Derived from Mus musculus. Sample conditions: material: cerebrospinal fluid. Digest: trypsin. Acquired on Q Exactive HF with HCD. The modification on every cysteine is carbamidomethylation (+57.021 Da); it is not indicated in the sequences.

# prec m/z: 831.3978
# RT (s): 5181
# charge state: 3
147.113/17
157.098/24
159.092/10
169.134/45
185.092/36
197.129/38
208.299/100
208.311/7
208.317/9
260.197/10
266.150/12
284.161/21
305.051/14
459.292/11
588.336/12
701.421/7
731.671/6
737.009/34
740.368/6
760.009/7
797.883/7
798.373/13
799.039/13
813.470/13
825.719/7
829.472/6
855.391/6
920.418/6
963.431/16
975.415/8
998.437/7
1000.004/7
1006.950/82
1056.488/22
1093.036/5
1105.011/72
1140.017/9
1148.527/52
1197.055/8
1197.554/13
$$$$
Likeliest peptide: VPSPVSSEDDLQEEEQLEQAIK with a sodium ion in place of a proton (+21.982 Da); the site is not settled [0.90]
Organism: Mus musculus
Neutral mass: 2491.172 Da
Assigned peaks: 1006.950 y17^2; 1105.011 y19^2; 1148.527 y20^2; 169.134 a2; 197.129 b2; 185.092 int. PS; 737.009 y19^3; 157.098 int. PS-CO; 1056.488 y18^2; 284.161 b3; 147.113 y1; 963.431 y16^2; 1197.554 y21^2 M+1; 798.373 y21^3; 266.150 b3-H2O; 588.336 y5; 459.292 y4; 260.197 y2; 1140.017 y20-NH3^2; 1197.055 y21^2; 701.421 y6; 825.719 p-NH3^3; 998.437 y17-NH3^2; 797.883 y13^2; 740.368 y12^2; 855.391 y14^2; 829.472 y7